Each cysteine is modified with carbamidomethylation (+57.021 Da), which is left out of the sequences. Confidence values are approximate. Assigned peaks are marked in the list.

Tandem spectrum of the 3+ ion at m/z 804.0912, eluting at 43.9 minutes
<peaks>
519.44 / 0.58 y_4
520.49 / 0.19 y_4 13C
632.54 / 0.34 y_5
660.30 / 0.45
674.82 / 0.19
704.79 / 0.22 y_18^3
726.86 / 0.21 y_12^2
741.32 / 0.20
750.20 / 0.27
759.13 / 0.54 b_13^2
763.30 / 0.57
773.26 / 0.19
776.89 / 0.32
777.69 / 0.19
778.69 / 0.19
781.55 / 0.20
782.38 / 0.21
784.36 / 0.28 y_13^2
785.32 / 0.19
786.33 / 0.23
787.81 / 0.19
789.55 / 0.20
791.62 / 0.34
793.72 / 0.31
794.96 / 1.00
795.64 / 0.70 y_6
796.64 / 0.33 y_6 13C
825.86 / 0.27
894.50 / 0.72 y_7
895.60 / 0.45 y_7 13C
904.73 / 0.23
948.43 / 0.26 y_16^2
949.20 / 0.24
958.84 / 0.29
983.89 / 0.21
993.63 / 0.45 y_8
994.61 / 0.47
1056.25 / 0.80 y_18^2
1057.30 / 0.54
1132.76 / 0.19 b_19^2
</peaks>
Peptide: WISKDTLDEDDVVVYIPKFK - near certain, 99%
Formula: C113H172N24O34; Monoisotopic mass: 2409.2468 Da; Precursor mass error: +2.1 ppm; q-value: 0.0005; Source protein: Plasminogen activator inhibitor 2, macrophage (Serpinb2, P12388); Residues: 294-313; Protein's organism: Mus musculus; Neutral mass: 2409.252 Da

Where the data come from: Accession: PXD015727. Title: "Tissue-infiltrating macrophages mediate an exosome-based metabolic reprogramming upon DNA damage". Species of origin: Mus musculus. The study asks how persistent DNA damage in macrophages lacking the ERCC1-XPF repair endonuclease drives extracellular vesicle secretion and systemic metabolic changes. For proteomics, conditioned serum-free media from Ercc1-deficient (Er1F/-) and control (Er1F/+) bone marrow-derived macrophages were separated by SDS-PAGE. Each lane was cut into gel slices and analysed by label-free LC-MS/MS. Sample conditions: run type: fraction series; material: bone marrow-derived macrophage conditioned medium; medium: serum-free medium; time: 24 hours culture; extract: SDS-PAGE gel slices, in-gel trypsin digest. Peptides were generated by digestion with trypsin. Acquisition instrument: LTQ Orbitrap. Fragment tolerance: 0.5 m/z.